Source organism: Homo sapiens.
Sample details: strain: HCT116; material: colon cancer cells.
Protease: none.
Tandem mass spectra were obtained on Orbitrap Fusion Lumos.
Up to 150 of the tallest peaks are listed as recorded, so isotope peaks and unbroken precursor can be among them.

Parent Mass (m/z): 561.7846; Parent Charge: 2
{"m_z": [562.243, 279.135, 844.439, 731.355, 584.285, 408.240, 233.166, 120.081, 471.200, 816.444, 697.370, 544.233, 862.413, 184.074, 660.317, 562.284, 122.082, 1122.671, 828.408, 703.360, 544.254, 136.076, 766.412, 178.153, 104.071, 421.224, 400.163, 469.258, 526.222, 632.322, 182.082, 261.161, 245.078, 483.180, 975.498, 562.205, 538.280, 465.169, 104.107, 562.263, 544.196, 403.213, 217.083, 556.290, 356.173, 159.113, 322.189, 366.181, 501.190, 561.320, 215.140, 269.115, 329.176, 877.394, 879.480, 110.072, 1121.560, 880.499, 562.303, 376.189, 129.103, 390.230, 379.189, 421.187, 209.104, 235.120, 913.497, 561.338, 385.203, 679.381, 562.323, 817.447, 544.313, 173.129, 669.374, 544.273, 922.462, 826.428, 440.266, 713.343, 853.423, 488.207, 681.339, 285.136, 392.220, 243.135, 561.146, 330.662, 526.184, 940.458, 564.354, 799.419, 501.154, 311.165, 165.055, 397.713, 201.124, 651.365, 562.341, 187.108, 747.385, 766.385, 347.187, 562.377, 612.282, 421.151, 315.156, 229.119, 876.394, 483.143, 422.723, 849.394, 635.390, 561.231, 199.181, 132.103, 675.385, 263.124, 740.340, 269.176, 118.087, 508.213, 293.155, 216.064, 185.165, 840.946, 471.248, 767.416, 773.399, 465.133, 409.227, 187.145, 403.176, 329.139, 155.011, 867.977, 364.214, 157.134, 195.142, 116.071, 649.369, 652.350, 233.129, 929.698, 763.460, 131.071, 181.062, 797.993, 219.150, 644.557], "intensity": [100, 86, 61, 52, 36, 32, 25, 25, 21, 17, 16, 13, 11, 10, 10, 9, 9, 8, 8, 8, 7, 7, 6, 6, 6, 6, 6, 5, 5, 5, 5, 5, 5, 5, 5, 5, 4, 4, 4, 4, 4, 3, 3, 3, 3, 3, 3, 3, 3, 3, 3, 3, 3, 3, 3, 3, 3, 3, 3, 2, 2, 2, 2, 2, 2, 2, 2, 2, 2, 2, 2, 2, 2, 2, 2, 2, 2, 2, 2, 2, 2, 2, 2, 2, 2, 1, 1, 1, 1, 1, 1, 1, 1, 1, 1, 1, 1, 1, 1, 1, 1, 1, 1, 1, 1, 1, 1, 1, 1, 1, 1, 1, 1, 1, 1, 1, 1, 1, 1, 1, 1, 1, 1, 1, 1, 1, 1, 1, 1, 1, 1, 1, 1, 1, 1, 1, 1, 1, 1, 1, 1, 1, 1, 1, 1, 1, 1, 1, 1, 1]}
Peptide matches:
#1 FLDFHALPY	99%
Modifications: none
Elemental formula: C57H75N11O13
Monoisotopic mass: 1121.5546 Da
Precursor mass error: +0.1 ppm
Bonds covered: 7 of 8
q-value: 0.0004
Species: Homo sapiens
Neutral mass: 1121.555 Da
Order taken from the database: F4-H5
Annotation:
* 182.082 = y1
* 279.135 = y2
* 392.220 = y3
* 747.385 = y6
* 862.413 = y7
* 975.498 = y8
* 261.161 = b2
* 376.189 = b3
* 660.317 = b5
* 330.662 = b5(2+)
* 731.355 = b6
* 366.181 = b6(2+)
* 844.439 = b7
* 422.723 = b7(2+)
* 471.248 = b8(2+)
* 713.343 = b6-H2O
* 826.428 = b7-H2O
* 233.166 = a2
* 632.322 = a5
* 703.360 = a6
* 816.444 = a7
* 201.124 = internal LD-CO
* 209.104 = internal HA
* 229.119 = internal LD
* 285.136 = internal FH
* 322.189 = internal HAL
* 356.173 = internal FHA
* 400.163 = internal DFH
* 469.258 = internal FHAL
* 471.200 = internal DFHA
* 110.072 = imm H
* 120.081 = imm F
* 136.076 = imm Y
* 817.447 = a7 13C